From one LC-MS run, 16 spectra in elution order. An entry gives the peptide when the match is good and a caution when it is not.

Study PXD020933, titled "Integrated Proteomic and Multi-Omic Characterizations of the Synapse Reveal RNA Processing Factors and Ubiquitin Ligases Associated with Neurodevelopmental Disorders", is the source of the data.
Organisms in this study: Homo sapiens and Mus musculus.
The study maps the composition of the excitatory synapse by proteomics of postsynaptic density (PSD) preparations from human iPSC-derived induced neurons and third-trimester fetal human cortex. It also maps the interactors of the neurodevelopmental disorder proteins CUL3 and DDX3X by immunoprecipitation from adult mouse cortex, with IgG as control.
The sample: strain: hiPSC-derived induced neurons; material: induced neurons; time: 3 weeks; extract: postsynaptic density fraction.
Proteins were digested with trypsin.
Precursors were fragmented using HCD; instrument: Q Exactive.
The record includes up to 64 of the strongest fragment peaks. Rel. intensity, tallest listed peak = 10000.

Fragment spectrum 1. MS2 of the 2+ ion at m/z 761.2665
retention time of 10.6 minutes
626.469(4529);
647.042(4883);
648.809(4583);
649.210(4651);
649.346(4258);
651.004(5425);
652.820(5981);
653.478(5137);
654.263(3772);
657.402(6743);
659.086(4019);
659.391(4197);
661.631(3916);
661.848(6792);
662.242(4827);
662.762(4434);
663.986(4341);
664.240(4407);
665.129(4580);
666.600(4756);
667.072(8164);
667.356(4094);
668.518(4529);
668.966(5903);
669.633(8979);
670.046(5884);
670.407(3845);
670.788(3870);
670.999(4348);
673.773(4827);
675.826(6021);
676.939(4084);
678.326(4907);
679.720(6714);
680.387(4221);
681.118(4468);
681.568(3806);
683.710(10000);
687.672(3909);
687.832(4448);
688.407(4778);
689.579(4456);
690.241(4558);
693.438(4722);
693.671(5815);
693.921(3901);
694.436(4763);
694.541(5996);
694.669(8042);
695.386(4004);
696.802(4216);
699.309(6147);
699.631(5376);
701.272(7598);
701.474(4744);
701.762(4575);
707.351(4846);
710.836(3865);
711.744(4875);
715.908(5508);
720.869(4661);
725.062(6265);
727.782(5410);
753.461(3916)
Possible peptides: not identified

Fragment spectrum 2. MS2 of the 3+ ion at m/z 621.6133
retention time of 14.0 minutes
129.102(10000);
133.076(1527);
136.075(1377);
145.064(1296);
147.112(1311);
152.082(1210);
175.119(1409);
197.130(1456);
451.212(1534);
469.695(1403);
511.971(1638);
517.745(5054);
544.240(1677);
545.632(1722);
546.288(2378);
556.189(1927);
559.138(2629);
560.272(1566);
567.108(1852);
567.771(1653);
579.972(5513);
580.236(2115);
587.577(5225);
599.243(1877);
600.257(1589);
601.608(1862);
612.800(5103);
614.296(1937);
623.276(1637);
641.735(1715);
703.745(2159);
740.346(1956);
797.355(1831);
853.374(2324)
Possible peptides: unidentified

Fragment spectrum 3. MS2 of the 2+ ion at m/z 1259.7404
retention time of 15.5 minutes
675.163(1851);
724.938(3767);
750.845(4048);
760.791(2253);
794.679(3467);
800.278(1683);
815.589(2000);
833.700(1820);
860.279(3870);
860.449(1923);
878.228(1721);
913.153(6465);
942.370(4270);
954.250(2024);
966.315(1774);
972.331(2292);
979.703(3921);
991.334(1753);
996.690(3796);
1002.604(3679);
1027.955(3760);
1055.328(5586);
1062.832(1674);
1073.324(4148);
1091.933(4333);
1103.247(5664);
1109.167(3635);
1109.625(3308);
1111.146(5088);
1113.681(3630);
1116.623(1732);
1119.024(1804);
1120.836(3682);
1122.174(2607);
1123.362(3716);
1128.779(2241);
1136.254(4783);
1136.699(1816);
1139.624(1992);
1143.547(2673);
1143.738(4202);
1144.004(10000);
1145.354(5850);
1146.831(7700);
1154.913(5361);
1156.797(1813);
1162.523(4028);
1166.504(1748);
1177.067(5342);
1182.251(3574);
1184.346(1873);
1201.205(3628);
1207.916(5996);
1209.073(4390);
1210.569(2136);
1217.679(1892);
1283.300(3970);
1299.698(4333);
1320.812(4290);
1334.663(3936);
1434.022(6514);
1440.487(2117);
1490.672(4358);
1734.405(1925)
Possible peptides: no peptide assigned

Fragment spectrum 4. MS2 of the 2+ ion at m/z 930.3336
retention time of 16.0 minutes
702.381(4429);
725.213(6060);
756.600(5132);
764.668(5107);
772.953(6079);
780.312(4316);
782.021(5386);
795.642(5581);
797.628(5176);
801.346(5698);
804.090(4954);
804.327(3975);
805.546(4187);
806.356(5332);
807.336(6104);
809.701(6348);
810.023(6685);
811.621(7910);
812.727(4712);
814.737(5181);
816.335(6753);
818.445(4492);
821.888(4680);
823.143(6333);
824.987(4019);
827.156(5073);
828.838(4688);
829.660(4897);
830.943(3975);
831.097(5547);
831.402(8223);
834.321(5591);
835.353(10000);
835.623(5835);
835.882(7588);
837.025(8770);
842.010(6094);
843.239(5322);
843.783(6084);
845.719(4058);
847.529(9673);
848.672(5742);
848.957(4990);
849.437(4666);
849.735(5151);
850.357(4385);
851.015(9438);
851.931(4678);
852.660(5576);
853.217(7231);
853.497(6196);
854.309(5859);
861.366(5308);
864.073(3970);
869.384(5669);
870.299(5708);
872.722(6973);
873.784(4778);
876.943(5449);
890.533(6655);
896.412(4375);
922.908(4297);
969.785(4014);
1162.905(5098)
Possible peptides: no confident match

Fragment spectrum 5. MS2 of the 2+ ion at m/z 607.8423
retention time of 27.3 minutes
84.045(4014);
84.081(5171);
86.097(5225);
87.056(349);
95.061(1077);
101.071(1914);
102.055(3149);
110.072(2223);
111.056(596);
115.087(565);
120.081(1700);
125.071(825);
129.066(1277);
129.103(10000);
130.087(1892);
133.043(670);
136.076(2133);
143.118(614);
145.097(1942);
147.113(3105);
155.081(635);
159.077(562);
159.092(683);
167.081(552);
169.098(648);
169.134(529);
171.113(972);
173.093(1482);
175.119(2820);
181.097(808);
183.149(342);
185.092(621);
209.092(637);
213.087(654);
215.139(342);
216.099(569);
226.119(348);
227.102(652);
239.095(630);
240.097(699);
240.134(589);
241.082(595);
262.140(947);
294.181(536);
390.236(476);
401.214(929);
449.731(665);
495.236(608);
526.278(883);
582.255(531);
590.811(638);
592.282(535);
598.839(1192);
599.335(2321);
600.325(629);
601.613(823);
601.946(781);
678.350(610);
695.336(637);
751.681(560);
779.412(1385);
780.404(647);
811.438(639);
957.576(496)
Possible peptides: none found

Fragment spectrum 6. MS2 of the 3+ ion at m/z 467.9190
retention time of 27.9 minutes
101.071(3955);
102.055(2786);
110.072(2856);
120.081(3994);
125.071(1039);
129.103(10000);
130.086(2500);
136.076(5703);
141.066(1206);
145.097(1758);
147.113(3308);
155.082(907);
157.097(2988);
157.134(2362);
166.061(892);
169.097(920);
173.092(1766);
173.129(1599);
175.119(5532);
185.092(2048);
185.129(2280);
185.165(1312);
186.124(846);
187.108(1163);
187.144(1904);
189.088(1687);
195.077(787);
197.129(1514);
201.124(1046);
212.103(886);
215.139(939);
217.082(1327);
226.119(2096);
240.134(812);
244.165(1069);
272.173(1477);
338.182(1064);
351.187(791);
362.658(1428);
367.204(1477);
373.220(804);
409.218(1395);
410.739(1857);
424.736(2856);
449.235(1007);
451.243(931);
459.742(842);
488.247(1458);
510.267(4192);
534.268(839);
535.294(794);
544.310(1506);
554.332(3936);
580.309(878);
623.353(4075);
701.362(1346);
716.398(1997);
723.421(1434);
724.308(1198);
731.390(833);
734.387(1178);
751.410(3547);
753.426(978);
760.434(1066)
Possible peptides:
- TLKETQPWSSPK: low
Identified fragments: 129.103: y(1)-H2O | 101.071: immonium Q | 147.113: y(1) | 157.097: y(3)-H2O++ | 102.055: immonium E | 130.086: y(1)-NH3 | 187.144: a(2) | 197.129: b(2)-H2O | 701.362: y(6) | 244.165: y(2) | 215.139: b(2) | 351.187: y(6)++

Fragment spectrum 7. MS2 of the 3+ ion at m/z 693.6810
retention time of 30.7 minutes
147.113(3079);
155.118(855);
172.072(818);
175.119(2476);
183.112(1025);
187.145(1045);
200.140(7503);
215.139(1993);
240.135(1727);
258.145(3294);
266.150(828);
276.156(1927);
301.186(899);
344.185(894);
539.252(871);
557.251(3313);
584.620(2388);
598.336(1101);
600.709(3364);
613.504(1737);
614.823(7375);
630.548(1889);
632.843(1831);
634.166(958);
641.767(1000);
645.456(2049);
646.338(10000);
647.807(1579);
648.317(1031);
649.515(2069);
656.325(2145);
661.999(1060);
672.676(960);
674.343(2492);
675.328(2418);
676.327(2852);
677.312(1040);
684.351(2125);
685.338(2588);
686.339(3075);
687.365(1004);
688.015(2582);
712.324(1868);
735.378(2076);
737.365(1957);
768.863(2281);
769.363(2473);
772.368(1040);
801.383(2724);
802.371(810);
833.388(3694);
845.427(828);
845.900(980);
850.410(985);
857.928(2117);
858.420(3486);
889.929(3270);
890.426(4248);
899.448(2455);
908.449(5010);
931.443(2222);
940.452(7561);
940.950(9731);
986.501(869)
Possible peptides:
- AKTLEIEAC(+57.02)RGM(+15.99)NEALEK: very high
Calculated mass: 2078.0136 Da | Precursor error: +3.6 ppm | Explained intensity: 47%
Identified fragments: 940.950: y(16)++ isotope | 940.452: y(16)++ | 200.140: b(2) | 908.449: y(16)-CH4SO++ | 890.426: y(15)++ isotope | 833.388: y(14)++ | 258.145: y(2)-H2O | 889.929: y(15)++ | 147.113: y(1) | 686.339: y(6)-NH3 | 801.383: b(14)-H2O++ | 688.015: p-NH3+++ | 769.363: y(13)++ isotope | 768.863: y(13)++ | 931.443: y(16)-H2O++ | 857.928: y(15)-CH4SO++ | 276.156: y(2) | 712.324: y(12)++ | 647.807: y(11)++ | 183.112: b(2)-NH3 | 850.410: y(7) | 845.900: b(15)++ | 301.186: b(3) | 344.185: int. TLE

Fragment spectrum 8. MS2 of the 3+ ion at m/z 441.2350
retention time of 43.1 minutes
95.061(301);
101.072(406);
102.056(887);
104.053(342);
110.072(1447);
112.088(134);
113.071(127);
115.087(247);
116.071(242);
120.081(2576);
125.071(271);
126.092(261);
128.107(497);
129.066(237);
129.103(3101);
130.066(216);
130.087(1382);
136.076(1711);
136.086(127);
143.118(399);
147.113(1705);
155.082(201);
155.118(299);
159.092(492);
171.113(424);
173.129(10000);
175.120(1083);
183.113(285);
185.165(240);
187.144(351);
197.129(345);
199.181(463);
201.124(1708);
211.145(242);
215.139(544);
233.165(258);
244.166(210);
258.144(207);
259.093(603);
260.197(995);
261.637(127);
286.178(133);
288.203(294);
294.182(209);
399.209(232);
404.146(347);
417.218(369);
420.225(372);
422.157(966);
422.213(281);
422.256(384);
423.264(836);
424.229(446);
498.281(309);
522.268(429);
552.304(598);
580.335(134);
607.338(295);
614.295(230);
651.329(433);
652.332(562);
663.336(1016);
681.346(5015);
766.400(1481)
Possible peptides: no confident match

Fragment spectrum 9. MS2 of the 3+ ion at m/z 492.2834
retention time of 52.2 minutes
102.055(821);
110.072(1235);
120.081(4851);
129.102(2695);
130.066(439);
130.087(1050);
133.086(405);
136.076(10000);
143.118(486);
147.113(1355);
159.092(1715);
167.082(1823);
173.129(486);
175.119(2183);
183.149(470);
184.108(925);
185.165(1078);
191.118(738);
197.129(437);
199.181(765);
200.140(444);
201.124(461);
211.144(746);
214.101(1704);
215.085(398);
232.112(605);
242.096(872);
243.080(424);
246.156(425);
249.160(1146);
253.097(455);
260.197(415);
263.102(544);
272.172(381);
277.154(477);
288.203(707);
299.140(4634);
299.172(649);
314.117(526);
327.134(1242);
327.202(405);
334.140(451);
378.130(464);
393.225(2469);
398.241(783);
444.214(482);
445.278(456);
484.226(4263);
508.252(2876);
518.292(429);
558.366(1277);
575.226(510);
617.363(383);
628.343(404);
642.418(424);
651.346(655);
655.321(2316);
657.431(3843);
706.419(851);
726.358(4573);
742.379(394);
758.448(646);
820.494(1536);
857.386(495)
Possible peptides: unassigned

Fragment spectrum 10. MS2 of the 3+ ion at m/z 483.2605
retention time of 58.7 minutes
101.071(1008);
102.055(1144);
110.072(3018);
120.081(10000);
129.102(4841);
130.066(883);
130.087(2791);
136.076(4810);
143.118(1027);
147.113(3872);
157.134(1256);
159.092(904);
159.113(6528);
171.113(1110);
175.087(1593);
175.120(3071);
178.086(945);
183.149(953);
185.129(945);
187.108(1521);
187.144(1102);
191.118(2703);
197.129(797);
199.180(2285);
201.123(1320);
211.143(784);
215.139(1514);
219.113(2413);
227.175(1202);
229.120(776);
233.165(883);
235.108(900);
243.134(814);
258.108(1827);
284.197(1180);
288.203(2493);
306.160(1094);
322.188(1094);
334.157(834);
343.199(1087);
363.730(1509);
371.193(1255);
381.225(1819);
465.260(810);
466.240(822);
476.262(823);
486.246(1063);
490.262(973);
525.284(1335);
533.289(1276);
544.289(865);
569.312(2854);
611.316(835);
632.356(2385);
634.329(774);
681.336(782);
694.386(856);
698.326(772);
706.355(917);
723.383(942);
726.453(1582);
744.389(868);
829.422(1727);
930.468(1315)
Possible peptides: unidentified

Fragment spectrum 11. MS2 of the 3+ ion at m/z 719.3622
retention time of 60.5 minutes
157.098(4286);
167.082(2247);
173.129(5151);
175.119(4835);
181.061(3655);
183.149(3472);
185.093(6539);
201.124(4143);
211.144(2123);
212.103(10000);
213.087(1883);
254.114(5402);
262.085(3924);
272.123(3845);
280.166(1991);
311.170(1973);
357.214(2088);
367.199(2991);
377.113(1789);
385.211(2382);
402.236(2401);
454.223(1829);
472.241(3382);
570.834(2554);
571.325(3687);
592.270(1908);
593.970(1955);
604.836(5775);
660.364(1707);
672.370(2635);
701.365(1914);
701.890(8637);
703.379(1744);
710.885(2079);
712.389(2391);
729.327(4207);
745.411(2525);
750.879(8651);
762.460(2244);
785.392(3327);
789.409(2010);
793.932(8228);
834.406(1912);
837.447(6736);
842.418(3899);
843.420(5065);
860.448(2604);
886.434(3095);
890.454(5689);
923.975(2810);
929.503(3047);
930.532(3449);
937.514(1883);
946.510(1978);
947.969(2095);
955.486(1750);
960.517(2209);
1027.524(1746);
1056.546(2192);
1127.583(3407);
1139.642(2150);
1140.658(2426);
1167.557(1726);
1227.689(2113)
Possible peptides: unknown
Several fragments fit a peptide of similar m/z: NM(+15.99)DPLNDNVATLLHQSSDR, 3+, precursor 719.34. Ions: 175.119: y(1) | 262.085: b(2) | 377.113: b(3) | 592.270: y(5) | 729.327: y(6) | 1056.546: y(9) | 1127.583: y(10)

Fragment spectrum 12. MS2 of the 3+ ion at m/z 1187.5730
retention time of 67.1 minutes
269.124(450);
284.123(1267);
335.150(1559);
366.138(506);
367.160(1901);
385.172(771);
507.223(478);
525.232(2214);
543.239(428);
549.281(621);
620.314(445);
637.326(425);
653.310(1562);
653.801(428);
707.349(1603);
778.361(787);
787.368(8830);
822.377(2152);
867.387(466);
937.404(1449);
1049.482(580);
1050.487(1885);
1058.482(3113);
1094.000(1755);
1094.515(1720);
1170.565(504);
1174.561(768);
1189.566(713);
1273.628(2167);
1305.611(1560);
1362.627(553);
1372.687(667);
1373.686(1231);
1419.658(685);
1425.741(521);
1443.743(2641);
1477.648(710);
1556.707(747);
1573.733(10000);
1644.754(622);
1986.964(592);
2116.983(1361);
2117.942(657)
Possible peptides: unassigned

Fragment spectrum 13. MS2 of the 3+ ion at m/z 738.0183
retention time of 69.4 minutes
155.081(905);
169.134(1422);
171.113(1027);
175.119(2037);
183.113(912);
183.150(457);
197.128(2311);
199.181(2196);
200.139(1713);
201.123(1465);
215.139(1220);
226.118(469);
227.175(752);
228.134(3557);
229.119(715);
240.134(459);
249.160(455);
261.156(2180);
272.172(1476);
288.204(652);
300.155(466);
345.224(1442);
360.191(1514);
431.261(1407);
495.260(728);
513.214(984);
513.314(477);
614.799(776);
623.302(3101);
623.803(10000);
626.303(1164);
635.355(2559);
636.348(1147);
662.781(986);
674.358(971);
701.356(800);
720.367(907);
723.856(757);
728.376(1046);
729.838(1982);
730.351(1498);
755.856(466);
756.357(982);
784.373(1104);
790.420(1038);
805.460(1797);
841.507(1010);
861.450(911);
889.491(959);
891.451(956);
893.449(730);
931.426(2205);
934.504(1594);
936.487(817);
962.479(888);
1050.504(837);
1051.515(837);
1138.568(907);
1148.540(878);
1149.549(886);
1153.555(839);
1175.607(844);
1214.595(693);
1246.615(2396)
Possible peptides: no peptide assigned

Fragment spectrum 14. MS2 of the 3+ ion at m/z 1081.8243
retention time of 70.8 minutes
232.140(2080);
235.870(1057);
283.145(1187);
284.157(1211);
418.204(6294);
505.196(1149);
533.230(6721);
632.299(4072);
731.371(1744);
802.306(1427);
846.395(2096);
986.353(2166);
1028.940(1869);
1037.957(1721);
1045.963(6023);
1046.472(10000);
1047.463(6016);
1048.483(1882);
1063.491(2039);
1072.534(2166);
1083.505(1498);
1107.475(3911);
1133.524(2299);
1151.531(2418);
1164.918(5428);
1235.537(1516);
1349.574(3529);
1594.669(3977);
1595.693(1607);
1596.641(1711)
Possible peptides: none found

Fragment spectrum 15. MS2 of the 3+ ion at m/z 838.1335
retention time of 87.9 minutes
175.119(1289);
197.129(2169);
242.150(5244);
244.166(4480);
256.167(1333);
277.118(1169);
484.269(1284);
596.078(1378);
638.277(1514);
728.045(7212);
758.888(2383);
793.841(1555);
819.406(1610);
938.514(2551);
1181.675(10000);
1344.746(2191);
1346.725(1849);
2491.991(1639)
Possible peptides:
- VAALEASGTLAALYPVAFSSHLVPK: low
Identified fragments: 1181.675: y(11) | 242.150: b(3) | 244.166: y(2) | 1344.746: y(12) | 197.129: int. PV | 256.167: int. AAL | 484.269: b(5)

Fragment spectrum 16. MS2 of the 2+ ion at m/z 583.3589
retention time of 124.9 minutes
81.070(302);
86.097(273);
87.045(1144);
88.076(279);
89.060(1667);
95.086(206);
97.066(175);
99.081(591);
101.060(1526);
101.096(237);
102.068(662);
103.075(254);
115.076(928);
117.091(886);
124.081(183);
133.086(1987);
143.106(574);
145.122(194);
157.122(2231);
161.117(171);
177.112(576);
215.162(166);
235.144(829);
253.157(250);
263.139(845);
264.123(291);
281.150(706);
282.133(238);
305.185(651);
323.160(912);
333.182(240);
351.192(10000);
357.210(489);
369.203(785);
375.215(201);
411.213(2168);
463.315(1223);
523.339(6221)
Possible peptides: unknown